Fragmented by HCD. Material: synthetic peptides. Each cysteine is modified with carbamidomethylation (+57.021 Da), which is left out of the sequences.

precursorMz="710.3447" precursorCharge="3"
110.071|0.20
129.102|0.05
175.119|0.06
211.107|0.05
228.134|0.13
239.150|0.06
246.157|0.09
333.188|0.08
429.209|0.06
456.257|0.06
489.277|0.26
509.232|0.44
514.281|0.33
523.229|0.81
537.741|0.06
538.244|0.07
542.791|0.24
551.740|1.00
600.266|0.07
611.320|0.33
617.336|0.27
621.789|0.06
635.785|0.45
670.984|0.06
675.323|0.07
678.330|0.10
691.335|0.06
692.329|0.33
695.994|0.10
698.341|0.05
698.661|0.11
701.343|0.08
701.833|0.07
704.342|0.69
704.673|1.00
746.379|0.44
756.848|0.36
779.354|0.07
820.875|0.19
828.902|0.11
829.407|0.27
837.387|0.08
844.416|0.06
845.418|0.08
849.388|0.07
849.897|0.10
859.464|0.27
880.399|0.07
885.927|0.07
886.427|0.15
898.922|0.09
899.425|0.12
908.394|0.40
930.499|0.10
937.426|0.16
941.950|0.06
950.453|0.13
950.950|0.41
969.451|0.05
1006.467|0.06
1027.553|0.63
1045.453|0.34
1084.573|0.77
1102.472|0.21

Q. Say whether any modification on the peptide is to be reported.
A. The answer is no.

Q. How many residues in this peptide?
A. It has 19 residues.

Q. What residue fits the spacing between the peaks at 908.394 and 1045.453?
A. Taking the difference yields 137.059, in agreement with histidine (H), residue mass 137.059.

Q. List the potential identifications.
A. {"VRAEYCEHGPALEQGVASR": "firm"}

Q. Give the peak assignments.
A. imm(H) at 110.07, y1 at 175.12, GVA internal at 228.13, b2-NH3 at 239.15, y3 at 333.19, b4 at 456.26, y5 at 489.28, y10²⁺ at 514.28, b8²⁺ at 523.23, y11²⁺ at 542.79, b9²⁺ at 551.74, b10²⁺ at 600.27, y12²⁺ at 611.32, y6 at 617.34, b11²⁺ at 635.79, b12²⁺ at 692.33, precursor-H2O³⁺ at 704.34, precursor-NH3³⁺ at 704.67, y7 at 746.38, b13²⁺ at 756.85, b6 at 779.35, b14²⁺ at 820.88, y15²⁺ at 837.39, b15²⁺ at 849.39, y8 at 859.46, a7 at 880.40, b16²⁺ at 898.92, b16²⁺+i at 899.43, b7 at 908.39, y9 at 930.50, y17²⁺ at 937.43, b18-NH3²⁺ at 969.45, y18-H2O²⁺ at 1006.47, y10 at 1027.55, b8 at 1045.45, y11 at 1084.57, b9 at 1102.47

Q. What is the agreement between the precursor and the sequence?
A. Error +0.1 ppm vs. calculated m/z 710.3446.

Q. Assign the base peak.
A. The peak at m/z 551.740 comes from b9²⁺, that is, the first 9 residues (VRAEYCEHG), charge 2+.